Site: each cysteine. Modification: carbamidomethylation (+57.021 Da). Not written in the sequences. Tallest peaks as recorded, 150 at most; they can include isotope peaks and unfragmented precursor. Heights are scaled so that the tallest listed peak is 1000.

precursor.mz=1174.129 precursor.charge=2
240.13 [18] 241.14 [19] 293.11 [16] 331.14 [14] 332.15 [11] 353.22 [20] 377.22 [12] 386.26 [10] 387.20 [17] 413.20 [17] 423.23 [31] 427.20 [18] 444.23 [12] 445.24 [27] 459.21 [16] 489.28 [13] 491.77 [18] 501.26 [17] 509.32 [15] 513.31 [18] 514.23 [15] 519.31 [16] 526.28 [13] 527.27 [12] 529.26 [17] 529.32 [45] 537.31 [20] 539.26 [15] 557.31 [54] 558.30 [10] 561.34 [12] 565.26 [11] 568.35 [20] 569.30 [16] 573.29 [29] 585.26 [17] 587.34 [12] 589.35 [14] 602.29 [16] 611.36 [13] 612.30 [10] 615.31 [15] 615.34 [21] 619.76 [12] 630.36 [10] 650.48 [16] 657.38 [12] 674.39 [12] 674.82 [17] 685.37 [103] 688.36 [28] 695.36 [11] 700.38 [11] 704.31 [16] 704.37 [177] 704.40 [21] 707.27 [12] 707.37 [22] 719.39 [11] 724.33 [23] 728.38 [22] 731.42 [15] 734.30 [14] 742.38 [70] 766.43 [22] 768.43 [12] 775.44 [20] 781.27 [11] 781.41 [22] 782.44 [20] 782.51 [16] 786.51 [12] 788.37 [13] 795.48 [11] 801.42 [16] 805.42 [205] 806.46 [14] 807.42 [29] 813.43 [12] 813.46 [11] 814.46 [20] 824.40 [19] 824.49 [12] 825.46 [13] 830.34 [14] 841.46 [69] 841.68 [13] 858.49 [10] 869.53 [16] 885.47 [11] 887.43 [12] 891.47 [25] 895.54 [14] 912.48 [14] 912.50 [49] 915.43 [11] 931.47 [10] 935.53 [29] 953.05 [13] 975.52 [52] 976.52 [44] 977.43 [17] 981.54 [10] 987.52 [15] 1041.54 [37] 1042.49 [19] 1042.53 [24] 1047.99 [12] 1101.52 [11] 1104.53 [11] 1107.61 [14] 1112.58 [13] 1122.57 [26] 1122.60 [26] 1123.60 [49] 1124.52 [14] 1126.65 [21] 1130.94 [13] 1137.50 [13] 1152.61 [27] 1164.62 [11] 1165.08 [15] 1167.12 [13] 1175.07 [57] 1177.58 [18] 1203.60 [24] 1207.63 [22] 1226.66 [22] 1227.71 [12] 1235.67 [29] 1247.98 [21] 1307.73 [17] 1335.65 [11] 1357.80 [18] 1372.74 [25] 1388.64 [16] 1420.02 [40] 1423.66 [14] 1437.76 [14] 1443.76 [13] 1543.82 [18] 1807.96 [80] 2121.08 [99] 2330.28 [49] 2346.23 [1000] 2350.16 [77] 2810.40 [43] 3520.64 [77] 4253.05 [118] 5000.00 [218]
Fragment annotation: 704.37 y6, 805.42 y7, 975.52 y9, 1122.57 y10, 2121.08 y21, 387.20 b3, 444.23 b4, 557.31 b5, 685.37 b7, 742.38 b8, 1372.74 b14, 1443.76 b15, 529.32 a5, 976.52 y9 M+1
Match: LLCGLGAGLAEAVFAVTPMETVK (90%)
Modified residues: only the fixed ones; Explained intensity: 19%; Bonds covered: 11 of 22; Order not fixed by the main ion series: G6-A7, L9-V13, P18-K23

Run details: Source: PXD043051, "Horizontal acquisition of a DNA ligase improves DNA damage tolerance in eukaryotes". The sample was prepared from Adineta vaga. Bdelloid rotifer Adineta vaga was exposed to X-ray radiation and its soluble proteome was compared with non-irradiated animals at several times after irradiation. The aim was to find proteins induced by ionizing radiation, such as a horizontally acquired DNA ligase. Conditions of this sample: material: whole animal soluble protein extract. Protease used: trypsin. Which instrument? timsTOF Pro.